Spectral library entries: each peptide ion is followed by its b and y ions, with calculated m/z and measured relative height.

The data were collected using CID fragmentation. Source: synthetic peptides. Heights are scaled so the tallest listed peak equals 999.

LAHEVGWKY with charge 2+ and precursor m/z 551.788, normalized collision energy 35
182.081; 50 "y1"
185.128; 10 "b2"
304.164; 30 "b6++"
310.176; 140 "y2"
322.187; 90 "b3"
397.203; 20 "b7++"
451.230; 170 "b4"
459.727; 999 "y7++"
461.251; 270 "b8++"
495.246; 100 "y8++"
496.255; 70 "y3"
607.320; 70 "b6"
652.345; 140 "y5"
781.388; 140 "y6"
793.399; 599 "b7"
918.447; 70 "y7"
921.494; 90 "b8"

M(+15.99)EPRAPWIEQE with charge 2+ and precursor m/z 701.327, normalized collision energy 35
276.119; 60 "y2"
277.085; 50 "b2"
301.142; 30 "b5++"
405.162; 80 "y3"
442.708; 30 "b7++"
499.250; 120 "b8++"
514.762; 40 "y8++"
518.246; 60 "y4"
530.239; 80 "b4"
563.288; 430 "y9++"
601.276; 350 "b5"
627.800; 999 "b10++"
801.378; 230 "y6"
872.415; 70 "y7"
884.408; 260 "b7"
997.492; 659 "b8"
1125.569; 200 "y9"
1126.535; 549 "b9"
1254.611; 30 "y10"

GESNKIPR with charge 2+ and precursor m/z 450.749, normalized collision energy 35
175.119; 131 "y1"
187.071; 131 "b2"
272.172; 697 "y2"
274.103; 39 "b3"
314.200; 105 "y5++"
315.166; 26 "b6++"
357.716; 999 "y6++"
385.256; 500 "y3"
388.146; 53 "b4"
422.238; 92 "y7++"
513.351; 197 "y4"
516.241; 118 "b5"
627.394; 118 "y5"
629.325; 315 "b6"
714.426; 158 "y6"
726.378; 39 "b7"

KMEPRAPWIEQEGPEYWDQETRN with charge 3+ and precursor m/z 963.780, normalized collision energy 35
289.162; 10 "y2"
389.185; 80 "b3"
390.210; 200 "y3"
498.758; 50 "b8++"
519.252; 90 "y4"
555.300; 130 "b9++"
556.244; 30 "y8++"
619.821; 180 "b10++"
620.765; 40 "y9++"
642.339; 50 "b5"
647.311; 430 "y5"
669.291; 230 "y10++"
683.850; 260 "b11++"
697.802; 150 "y11++"
713.376; 110 "b6"
748.372; 689 "b12++"
762.338; 460 "y6"
776.882; 509 "b13++"
810.429; 20 "b7"
825.409; 60 "b14++"
826.353; 80 "y13++"
889.930; 230 "b15++"
890.874; 320 "y14++"
947.416; 20 "y15++"
948.417; 270 "y7"
971.462; 320 "b16++"
996.508; 110 "b8"
1064.501; 470 "b17++"
1088.982; 40 "y17++"
1109.592; 250 "b9"
1111.480; 549 "y8"
1122.015; 959 "b18++"
1124.501; 70 "y18++"
1186.044; 170 "b19++"
1202.551; 20 "y19++"
1238.635; 300 "b10"
1240.523; 140 "y9"
1251.078; 999 "y20++"
1301.089; 50 "b21++"
1315.599; 110 "y21++"
1337.576; 440 "y10"
1366.694; 130 "b11"
1379.140; 40 "b22++"
1381.119; 609 "y22++"
1394.597; 659 "y11"
1495.736; 200 "b12"
1523.640; 140 "y12"
1552.758; 170 "b13"
1651.698; 50 "y13"
1780.741; 50 "y14"